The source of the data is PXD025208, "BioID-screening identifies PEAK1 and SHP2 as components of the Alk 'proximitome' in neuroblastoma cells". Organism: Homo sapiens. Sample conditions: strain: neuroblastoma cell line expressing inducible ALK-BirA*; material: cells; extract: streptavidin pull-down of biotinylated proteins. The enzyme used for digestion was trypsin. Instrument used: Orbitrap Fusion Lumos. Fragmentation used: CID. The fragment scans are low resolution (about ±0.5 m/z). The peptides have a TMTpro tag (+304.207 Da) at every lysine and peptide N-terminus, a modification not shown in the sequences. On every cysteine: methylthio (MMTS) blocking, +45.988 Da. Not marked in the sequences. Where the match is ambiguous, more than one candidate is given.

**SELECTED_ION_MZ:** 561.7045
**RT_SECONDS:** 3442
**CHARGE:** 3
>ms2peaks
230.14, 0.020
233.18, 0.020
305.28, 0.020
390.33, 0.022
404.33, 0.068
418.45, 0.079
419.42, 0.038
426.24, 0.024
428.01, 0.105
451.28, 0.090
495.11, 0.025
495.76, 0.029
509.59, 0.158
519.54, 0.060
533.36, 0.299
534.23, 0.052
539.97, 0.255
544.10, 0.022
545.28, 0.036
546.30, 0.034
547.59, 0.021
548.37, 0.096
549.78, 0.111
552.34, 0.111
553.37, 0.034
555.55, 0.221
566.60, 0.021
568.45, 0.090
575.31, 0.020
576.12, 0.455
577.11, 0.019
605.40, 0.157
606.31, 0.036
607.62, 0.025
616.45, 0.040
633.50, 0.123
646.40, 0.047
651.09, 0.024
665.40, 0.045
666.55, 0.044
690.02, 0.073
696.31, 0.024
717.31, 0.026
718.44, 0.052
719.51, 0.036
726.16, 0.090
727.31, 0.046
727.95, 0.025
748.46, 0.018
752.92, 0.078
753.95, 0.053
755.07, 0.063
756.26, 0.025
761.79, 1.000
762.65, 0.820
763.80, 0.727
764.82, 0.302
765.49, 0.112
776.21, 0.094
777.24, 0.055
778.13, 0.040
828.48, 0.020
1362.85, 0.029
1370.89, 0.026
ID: LDLKGPK
Conf.: very weak, 35%
Could also be: IDIKGPK (very weak, 30%); LDIKGPK (very weak, 30%)
I/L variants: identical fragment masses.
Measured neutral mass: 1682.092 Da
What each peak is for the leading candidate:
| m/z | ion |
|---|---|
| 451.28 | y1 |
| 548.37 | y2 |
| 605.40 | y3 |
| 519.54 | y4^2+ |
| 576.12 | y5^2+ |
| 633.50 | y6^2+ |
| 418.45 | b1 |
| 533.36 | b2 |
| 646.40 | b3 |
| 539.97 | b4^2+ |
| 568.45 | b5^2+ |
| 390.33 | a1 |
| 534.23 | b2 iso1 |
| 606.31 | y3 iso1 |